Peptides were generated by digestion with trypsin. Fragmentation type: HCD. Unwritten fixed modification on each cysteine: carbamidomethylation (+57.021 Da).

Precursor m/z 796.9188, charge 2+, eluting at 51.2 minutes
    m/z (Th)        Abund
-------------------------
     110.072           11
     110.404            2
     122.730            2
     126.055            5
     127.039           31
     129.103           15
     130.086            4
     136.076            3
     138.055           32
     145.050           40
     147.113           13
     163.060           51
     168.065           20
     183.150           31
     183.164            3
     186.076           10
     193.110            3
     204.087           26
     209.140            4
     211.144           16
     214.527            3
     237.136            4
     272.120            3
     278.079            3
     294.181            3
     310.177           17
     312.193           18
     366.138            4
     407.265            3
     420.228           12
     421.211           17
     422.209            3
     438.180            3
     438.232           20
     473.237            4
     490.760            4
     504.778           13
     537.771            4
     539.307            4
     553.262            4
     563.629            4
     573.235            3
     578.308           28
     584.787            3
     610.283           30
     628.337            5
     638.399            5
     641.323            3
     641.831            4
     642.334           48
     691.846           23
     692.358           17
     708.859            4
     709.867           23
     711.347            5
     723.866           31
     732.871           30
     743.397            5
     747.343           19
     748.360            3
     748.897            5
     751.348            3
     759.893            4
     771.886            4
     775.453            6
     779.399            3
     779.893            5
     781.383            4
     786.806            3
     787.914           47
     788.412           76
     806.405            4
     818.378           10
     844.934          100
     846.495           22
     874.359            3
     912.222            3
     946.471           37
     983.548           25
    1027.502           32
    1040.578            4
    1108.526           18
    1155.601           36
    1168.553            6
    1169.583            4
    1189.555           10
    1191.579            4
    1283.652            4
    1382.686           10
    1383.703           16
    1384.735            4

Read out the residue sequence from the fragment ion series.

Neutral mass 1591.823 Da (precursor m/z 796.9188, 2+).

y-ion series, C-terminus onward, starting at 19.018 (water plus a proton):
y1 147.113: +128.095 = K
y2 310.177: +163.064 = Y
y3 438.232: +128.055 = Q
y4 553.262: +115.030 = D
y5 610.283: +57.021 = G
y6 747.343: +137.060 = H
y7 818.378: +71.035 = A
y? 1168.553: +350.175 = a gap, left open
y? 1382.686: +214.133 = possibly L/I + T
MH+ exceeds the last y ion by 210.14, corresponding to possibly L/I + P

b ions: N-terminus first, starting mass one proton (1.007):
b2 211.144: +210.137 = possibly L/I + P
b3 312.193: +101.049 = T
b? 638.399: +326.206 = a gap, left open
b? 775.453: +137.054 = H
b? 846.495: +71.042 = A
b? 983.548: +137.053 = H
b? 1040.578: +57.030 = G
b? 1155.601: +115.023 = D
b? 1283.652: +128.051 = Q
Difference between MH+ less water and the last b ion: 291.17 = possibly K + Y

The complement of y 1168.553 lies 113.09 from b 312.193: L/I
The complement of y 1168.553 lies 213.11 from b 638.399: possibly G + R, or N + V

These singly charged ions give only part of the sequence: [gap 210.137]TL[gap 213.11]HAHGDQYK. L stands for leucine or isoleucine, which have the same mass.

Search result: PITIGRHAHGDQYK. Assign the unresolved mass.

210.137 = PI (calculated 210.137)
213.11 = GR (calculated 213.123)
Calculated mass 1591.822 Da; observed 1591.823 Da.

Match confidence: almost certain, 99%
Fragment assignments: Imm-H = 110.072; y1-H2O = 129.103; y1-NH3 = 130.086; Imm-Y = 136.076; y1 = 147.113; a2 = 183.150; b2 = 211.144; b3-H2O = 294.181; y2 = 310.177; b3 = 312.193; b4-H2O = 407.265; y3-H2O = 420.228; y3-NH3 = 421.211; y3 = 438.232; y4 = 553.262; b11++ = 578.308; y10++ = 584.787; y5 = 610.283; b6 = 638.399; y11++ = 641.323; y11++ isotope = 641.831; b12++ = 642.334; y12++ = 691.846; b13++ = 723.866; y6 = 747.343; b7 = 775.453; p-H2O++ = 787.914; p-NH3++ = 788.412; y7 = 818.378; b8 = 846.495; b9 = 983.548; b10 = 1040.578; b11 = 1155.601; y10 = 1168.553; b12 = 1283.652; y12 = 1382.686